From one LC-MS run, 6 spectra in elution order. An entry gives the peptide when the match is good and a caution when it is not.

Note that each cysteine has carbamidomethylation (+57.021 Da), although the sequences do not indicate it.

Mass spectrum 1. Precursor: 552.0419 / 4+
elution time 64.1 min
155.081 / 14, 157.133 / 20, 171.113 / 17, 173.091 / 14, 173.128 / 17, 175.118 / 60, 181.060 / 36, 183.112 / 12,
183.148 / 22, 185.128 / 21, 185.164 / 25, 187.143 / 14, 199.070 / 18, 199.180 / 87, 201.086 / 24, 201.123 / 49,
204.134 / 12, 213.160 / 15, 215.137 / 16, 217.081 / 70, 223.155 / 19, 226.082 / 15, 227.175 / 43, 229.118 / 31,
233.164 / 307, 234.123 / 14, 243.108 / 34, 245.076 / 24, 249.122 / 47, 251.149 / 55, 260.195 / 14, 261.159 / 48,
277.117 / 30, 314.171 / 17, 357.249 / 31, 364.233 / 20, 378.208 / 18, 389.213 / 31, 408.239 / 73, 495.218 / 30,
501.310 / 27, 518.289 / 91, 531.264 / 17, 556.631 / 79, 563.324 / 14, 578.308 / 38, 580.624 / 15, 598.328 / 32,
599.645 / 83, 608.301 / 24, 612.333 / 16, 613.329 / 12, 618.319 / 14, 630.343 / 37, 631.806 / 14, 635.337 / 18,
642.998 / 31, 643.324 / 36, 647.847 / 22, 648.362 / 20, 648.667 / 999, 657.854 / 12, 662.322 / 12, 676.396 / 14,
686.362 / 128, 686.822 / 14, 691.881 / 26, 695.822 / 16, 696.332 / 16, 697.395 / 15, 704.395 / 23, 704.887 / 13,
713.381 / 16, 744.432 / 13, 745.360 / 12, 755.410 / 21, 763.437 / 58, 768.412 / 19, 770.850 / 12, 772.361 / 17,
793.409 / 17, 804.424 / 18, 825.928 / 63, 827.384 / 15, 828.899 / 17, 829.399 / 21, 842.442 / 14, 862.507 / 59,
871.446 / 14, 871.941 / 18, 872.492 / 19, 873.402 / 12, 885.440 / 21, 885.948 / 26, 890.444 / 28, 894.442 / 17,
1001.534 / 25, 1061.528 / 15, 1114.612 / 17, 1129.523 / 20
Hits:
* FIFEDQIRPQDREELLR with an M+1 precursor [fairly confident]
Annotated peaks: 175.118 is y1, 199.180 is internal LL-CO, 217.081 is internal ED-CO, 227.175 is internal LL, 233.164 is a2, 245.076 is internal ED, 249.122 is internal FE-CO, 261.159 is b2, 277.117 is internal FE, 408.239 is y6++, 518.289 is y12+++, 556.631 is y13+++, 578.308 is y9++, 599.645 is y14+++, 647.847 is y10-NH3++, 648.667 is y15+++, 686.362 is y16+++, 686.822 is b11-NH3++, 768.412 is y12-NH3++, 825.928 is y13-NH3++, 829.399 is b13-NH3++, 890.444 is y14-NH3++

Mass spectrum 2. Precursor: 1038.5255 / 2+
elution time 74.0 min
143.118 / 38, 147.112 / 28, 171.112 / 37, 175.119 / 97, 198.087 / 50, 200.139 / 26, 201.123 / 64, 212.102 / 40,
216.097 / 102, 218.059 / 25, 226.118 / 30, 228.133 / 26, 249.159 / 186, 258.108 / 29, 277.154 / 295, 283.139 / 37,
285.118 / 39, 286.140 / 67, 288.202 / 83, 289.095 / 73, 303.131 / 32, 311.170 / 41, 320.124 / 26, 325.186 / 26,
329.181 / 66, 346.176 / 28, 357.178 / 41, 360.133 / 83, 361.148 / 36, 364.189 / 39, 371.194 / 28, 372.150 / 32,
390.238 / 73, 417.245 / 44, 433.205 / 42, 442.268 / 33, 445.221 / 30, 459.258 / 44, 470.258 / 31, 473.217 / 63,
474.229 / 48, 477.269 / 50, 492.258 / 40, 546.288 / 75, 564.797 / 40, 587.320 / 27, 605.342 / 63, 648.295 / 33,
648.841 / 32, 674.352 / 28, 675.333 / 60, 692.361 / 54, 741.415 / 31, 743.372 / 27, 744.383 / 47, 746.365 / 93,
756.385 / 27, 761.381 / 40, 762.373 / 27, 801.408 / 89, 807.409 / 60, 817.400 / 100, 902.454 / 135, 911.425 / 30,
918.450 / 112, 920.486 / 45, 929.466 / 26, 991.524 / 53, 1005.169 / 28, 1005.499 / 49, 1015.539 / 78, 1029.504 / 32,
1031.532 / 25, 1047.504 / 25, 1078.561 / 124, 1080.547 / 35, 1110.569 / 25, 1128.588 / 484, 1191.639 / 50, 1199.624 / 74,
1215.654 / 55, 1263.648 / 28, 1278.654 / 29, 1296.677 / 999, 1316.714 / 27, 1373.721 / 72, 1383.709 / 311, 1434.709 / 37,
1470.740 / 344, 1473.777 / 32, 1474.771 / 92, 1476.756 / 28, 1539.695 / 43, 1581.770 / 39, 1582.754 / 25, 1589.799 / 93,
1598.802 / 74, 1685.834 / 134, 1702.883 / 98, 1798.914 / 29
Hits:
* YLLSQSSPAPLTAAEEELR with an M+1 precursor [fairly confident]
Annotated peaks: 175.119 is y1, 198.087 is internal SQ-H2O, 201.123 is internal LS, 216.097 is internal SQ, 249.159 is a2, 277.154 is b2, 285.118 is internal SQS-H2O, 288.202 is y2, 303.131 is internal SQS, 311.170 is internal LSQ-H2O, 329.181 is internal LSQ, 390.238 is b3, 417.245 is y3, 442.268 is internal LLSQ, 459.258 is b4-H2O, 477.269 is b4, 546.288 is y4, 564.797 is y10++, 587.320 is b5-H2O, 648.841 is y12++, 674.352 is b6-H2O, 675.333 is y5, 692.361 is b6, 746.365 is y6, 761.381 is b7-H2O, 817.400 is y7, 918.450 is y8, 929.466 is b9-H2O, 1031.532 is y9, 1110.569 is y10-H2O, 1128.588 is y10, 1199.624 is y11, 1296.677 is y12, 1383.709 is y13, 1470.740 is y14, 1581.770 is y15-NH3, 1598.802 is y15, 1685.834 is y16, 1798.914 is y17

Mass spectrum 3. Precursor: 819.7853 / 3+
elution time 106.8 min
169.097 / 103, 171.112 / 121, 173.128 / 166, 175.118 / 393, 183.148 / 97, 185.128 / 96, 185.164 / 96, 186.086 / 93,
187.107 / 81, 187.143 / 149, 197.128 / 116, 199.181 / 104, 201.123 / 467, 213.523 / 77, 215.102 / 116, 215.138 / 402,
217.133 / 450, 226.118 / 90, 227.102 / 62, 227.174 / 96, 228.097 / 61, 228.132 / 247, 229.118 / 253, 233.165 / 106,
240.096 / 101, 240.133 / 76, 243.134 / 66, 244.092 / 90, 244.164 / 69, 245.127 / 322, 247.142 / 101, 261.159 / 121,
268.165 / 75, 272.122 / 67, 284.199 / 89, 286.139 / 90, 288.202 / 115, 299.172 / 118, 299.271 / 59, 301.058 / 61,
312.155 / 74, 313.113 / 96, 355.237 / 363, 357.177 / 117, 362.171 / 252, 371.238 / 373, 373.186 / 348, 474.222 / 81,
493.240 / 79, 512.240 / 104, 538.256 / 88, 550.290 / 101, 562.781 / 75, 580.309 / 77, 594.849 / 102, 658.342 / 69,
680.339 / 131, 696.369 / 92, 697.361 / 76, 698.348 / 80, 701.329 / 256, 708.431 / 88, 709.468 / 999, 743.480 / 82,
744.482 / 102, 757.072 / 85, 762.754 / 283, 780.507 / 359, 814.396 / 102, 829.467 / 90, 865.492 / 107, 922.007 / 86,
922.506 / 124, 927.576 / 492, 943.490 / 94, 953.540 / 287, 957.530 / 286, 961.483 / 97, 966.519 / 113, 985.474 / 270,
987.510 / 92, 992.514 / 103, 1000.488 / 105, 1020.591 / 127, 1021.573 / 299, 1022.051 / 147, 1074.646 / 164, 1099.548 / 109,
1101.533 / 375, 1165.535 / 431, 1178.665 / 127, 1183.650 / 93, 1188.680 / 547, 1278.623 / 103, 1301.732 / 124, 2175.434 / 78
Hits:
* GLPFQANAQDIINFFAPLKPVR with an M+1 precursor [fairly confident]
Annotated peaks: 171.112 is b2, 175.118 is y1, 268.165 is b3, 355.237 is y6++, 357.177 is internal QDI, 371.238 is y3, 373.186 is internal PFQ, 594.849 is y10++, 709.468 is y6, 780.507 is y7, 829.467 is y14++, 922.007 is y16++, 922.506 is y16++ iso1, 927.576 is y8, 957.530 is y17++, 1074.646 is y9, 1188.680 is y10

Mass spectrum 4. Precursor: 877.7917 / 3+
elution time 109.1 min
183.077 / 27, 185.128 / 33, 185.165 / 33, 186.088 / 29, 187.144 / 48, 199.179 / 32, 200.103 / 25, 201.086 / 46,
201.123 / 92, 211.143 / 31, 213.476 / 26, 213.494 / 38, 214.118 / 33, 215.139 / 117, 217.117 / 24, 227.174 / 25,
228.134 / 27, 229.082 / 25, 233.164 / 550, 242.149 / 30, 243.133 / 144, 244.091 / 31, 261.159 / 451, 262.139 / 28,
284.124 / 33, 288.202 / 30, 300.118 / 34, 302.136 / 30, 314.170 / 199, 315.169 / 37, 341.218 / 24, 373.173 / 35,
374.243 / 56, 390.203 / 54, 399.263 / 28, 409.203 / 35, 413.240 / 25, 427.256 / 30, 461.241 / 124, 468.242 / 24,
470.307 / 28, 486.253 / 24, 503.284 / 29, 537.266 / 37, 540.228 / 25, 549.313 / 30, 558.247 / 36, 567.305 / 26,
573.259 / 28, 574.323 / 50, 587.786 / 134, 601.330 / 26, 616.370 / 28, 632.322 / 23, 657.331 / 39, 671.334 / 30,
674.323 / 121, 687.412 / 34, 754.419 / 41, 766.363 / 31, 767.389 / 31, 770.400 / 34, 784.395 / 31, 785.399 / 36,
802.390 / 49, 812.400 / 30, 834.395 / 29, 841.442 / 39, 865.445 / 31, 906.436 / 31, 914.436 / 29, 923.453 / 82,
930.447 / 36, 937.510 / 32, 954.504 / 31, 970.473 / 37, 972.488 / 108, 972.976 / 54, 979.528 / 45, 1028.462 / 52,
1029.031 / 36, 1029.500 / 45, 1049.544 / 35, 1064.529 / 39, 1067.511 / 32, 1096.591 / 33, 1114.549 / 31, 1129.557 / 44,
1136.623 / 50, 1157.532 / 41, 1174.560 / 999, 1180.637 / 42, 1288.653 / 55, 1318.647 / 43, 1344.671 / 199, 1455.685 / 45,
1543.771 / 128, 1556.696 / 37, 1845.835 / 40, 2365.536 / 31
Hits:
* LFLEALVDSVAQGIPFQQHQFDK with an M+1 precursor [fairly confident]
Annotated peaks: 183.077 is internal EA-H2O, 185.128 is internal AL, 186.088 is internal QG, 200.103 is internal AQ, 201.086 is internal EA, 211.143 is internal IP, 215.139 is internal LE-CO, 233.164 is a2, 243.133 is internal LE, 261.159 is b2, 262.139 is y2, 284.124 is internal VDS-H2O, 302.136 is internal VDS, 314.170 is internal LEA, 373.173 is internal DSVA, 374.243 is b3, 390.203 is internal FLE, 409.203 is y3, 413.240 is internal EALV, 427.256 is internal LEAL, 461.241 is internal FLEA, 503.284 is b4, 537.266 is y4, 574.323 is b5, 587.786 is y9++, 674.323 is y5, 687.412 is b6, 766.363 is internal PFQQHQ, 802.390 is y6, 865.445 is y15++, 914.436 is y16-NH3++, 930.447 is y7, 972.488 is y17++, 1029.031 is y18++, 1064.529 is y19++, 1157.532 is y9-NH3, 1174.560 is y9, 1344.671 is y11, 1455.685 is y12-NH3, 1543.771 is y13

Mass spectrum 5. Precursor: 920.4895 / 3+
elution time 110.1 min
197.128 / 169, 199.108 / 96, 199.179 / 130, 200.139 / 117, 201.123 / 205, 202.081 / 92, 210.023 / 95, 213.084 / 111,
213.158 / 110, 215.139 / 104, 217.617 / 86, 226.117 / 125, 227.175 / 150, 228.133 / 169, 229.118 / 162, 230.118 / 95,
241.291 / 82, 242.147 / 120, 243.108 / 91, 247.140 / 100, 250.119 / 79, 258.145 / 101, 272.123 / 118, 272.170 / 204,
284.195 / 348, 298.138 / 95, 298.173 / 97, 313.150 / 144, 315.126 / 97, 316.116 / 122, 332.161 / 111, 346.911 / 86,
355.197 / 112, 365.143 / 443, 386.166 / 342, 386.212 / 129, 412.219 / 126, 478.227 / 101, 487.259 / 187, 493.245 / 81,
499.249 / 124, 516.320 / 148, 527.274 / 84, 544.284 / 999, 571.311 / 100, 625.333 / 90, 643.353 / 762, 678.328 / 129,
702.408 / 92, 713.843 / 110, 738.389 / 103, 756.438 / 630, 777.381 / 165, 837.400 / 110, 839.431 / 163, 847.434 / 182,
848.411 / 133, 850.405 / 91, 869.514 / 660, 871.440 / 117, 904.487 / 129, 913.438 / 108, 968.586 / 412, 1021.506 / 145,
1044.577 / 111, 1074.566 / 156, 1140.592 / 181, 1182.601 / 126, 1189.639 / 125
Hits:
* SNYLLNTTIAGVEEADVVLLVGTNPR with an M+1 precursor [tentative]
* SNYLLN[Deamidated]TTIAGVEEADVVLLVGTNPR [doubtful]
A deamidated peptide is hard to tell from a heavier isotope of the unmodified one.
Annotated peaks, assuming the first: 197.128 is internal TI-H2O, 199.179 is internal LL-CO, 200.139 is internal LN-CO, 201.123 is internal VE-CO, 202.081 is b2, 213.158 is internal VL, 215.139 is internal TI, 227.175 is internal LL, 228.133 is internal LN, 229.118 is internal VE, 242.147 is internal IAG, 258.145 is internal VGT, 272.170 is y2, 313.150 is internal TNP, 365.143 is b3, 386.212 is y3, 478.227 is b4, 487.259 is y4, 544.284 is y5, 625.333 is y6-H2O, 643.353 is y6, 756.438 is y7, 869.514 is y8, 968.586 is y9

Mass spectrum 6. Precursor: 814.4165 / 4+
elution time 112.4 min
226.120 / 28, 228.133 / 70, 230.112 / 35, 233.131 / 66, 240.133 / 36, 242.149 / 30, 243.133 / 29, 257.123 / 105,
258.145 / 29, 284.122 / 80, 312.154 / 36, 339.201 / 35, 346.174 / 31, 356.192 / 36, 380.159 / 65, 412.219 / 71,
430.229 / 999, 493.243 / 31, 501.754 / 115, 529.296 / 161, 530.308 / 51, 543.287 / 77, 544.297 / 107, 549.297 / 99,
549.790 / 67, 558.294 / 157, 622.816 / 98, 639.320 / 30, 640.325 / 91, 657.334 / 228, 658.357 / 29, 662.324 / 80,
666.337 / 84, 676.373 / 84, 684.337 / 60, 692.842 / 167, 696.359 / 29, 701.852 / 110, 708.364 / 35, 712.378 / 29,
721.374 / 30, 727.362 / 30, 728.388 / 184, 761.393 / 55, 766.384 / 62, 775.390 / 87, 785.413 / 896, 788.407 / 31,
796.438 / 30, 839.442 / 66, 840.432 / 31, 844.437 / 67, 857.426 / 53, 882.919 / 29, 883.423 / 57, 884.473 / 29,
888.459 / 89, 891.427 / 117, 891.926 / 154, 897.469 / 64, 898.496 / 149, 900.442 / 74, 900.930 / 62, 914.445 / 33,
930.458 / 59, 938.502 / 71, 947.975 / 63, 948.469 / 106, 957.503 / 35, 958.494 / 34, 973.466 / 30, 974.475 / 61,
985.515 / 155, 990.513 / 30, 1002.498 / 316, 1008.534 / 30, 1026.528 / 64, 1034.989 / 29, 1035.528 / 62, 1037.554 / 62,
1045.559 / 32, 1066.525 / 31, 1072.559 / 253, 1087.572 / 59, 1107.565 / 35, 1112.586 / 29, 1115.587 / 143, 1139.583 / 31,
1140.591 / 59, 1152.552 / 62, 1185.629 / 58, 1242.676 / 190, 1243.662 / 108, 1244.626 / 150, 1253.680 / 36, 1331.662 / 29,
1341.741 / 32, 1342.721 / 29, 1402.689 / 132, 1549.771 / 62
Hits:
* ASLDRPFTNLESAFYSIVGLSSLGAQVPDAK with an M+1 precursor [fairly confident]
Annotated peaks: 228.133 is internal NL, 240.133 is internal GLS-H2O, 242.149 is internal LGA, 243.133 is internal LE, 257.123 is internal GAQ, 258.145 is internal GLS, 284.122 is internal PDA, 312.154 is internal VPD, 346.174 is internal PFT, 356.192 is y7-NH3++, 412.219 is y4-H2O, 430.229 is y4, 493.243 is b9-NH3++, 501.754 is b9++, 529.296 is y5, 543.287 is b5, 549.297 is b10-H2O++, 549.790 is b10-NH3++, 558.294 is b10++, 622.816 is b11++, 640.325 is y6-NH3, 657.334 is b12-H2O++, 666.337 is b12++, 692.842 is b13-H2O++, 701.852 is b13++, 728.388 is y7, 766.384 is b14-H2O++, 775.390 is b14++, 785.413 is y8, 844.437 is y17-NH3++, 888.459 is b8, 891.427 is b16-H2O++, 891.926 is b16-NH3++, 898.496 is y9, 900.442 is b16++, 947.975 is b17-H2O++, 948.469 is b17-NH3++, 985.515 is y10, 1002.498 is b9, 1026.528 is b19-NH3++, 1072.559 is y11, 1115.587 is b10, 1185.629 is y12, 1242.676 is y13, 1244.626 is b11, 1331.662 is b12, 1341.741 is y14, 1402.689 is b13, 1549.771 is b14

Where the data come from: Sample species: Homo sapiens. The sample: material: lung tissue; clinical group: lung adenocarcinoma tumor; method: nanoLC-MS/MS, Q Exactive Plus, data-dependent, label-free. Enzyme used for proteolysis: trypsin. The experiment used HCD for fragmentation.